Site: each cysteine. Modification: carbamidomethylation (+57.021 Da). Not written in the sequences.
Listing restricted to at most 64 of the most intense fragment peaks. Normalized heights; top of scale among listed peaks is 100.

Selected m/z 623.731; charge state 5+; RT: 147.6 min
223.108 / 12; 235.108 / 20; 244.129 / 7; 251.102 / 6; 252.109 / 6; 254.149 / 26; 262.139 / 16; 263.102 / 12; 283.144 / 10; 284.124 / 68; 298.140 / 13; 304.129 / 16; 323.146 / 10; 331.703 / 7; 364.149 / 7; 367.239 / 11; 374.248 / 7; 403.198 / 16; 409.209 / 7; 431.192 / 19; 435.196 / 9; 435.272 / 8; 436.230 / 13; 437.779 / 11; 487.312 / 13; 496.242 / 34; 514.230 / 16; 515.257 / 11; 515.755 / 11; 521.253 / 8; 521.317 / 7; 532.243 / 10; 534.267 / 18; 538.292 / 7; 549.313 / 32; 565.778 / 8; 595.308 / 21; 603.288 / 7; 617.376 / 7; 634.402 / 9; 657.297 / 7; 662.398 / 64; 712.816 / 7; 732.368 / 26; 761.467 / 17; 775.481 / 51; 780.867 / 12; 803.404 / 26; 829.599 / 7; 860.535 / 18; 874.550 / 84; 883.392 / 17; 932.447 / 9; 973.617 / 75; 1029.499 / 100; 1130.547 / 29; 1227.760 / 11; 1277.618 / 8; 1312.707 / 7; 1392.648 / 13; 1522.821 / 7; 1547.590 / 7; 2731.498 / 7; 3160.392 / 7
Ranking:
- ILAHNLIVVIASYFPADFTPEAHVSFDK, probability 0.99
PTMs: none | Elemental formula: C148H220N34O40 | Monoisotopic mass: 3113.6226 Da | Explained intensity: 79% | Bonds covered: 18 of 27 | Protein match: Hemoglobin subunit alpha-B-like (LOC115576217, A0A671UGD7) | Protein positions: 103-130 | Protein's organism: Sparus aurata | Residues whose order the peaks leave open: I1-H4, I10-F14, P15-A16, D27-K28
Labelled peaks:
- 262.139: y2
- 409.209: y3
- 496.242: y4
- 595.308: y5
- 732.368: y6
- 803.404: y7
- 932.447: y8
- 1029.499: y9
- 515.257: y9 2+
- 1130.547: y10
- 565.778: y10 2+
- 1277.618: y11
- 1392.648: y12
- 780.867: y14 2+
- 435.272: b4
- 549.313: b5
- 662.398: b6
- 331.703: b6 2+
- 775.481: b7
- 874.550: b8
- 437.779: b8 2+
- 973.617: b9
- 487.312: b9 2+
- 244.129: y2-H2O
- 521.317: a5
- 634.402: a6
- 223.108: internal SY-CO
- 235.108: internal SF
- 251.102: internal SY
- 252.109: internal HN
- 263.102: internal DF
- 284.124: internal PAD
- 298.140: internal PEA
- 323.146: internal AHN
- 364.149: internal DFT
- 431.192: internal FPAD
- 435.196: internal PEAH
- 436.230: internal LAHN
- 532.243: internal PADFT
- 534.267: internal PEAHV
- 515.755: y9 2+ M+1

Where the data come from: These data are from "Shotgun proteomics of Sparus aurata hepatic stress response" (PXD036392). The material is from Sparus aurata. Experimental condition: material: liver; trial: hypoxia; time: 48 h. Enzymatic digestion was performed using trypsin. Instrument = Q Exactive.